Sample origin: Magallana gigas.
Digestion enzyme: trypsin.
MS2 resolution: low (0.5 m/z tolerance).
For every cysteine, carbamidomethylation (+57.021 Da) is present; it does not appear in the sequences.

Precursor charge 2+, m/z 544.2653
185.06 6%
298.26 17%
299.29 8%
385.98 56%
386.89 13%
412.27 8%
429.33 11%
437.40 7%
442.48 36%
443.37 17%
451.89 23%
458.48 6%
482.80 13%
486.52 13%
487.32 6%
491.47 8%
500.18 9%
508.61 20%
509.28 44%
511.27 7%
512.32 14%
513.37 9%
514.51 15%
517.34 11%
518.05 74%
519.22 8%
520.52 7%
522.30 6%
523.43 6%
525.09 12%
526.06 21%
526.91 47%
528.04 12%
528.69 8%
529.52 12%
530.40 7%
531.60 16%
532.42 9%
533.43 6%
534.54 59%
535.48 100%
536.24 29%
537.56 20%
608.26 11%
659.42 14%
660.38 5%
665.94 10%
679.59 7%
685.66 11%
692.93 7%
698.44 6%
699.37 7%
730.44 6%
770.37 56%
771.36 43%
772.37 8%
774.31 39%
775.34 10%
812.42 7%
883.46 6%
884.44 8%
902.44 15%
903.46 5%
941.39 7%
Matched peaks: y4 at 512.32, y5 at 659.42, y6 at 774.31, y7 at 902.44, y7^2 at 451.89, b4 at 429.33, b8 at 941.39, y7-H2O at 884.44, b4-NH3 at 412.27, p-H2O^2 at 535.48, y5 13C at 660.38, y6 13C at 775.34, y7 13C at 903.46
Sequences that fit:
1. ANKDFYAMK [0.99]
Calculated mass: 1086.5168 Da
Precursor mass error: -0.7 ppm
Matched intensity: 23%
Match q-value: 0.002
Measured neutral mass: 1086.516 Da